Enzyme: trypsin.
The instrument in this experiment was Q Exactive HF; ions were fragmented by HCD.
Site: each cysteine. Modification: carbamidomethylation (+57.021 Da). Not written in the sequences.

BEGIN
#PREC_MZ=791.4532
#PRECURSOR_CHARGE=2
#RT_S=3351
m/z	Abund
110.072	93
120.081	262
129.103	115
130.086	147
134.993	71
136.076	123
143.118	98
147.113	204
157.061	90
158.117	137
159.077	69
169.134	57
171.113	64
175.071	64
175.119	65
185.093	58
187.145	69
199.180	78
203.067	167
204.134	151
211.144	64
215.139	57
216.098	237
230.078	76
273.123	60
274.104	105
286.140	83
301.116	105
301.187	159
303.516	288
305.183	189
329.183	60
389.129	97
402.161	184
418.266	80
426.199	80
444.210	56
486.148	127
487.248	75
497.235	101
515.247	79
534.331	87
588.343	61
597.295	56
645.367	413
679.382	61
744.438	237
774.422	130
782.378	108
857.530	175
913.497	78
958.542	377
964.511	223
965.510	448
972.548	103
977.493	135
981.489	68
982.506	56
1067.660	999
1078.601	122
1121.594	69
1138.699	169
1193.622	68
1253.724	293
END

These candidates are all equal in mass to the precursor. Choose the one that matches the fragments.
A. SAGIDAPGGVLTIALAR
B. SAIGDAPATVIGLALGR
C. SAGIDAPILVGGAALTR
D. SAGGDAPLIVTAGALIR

It's C: SAGIDAPILVGGAALTR.

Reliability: 99%
Annotation: 159.077 is b2, 175.119 is y1, 216.098 is b3, 286.140 is internal GID, 301.187 is a4, 329.183 is b4, 426.199 is b5-H2O, 444.210 is b5, 497.235 is b6-H2O, 515.247 is b6, 534.331 is y11++, 588.343 is y6, 645.367 is y7, 744.438 is y8, 857.530 is y9, 1067.660 is y11, 1138.699 is y12, 1253.724 is y13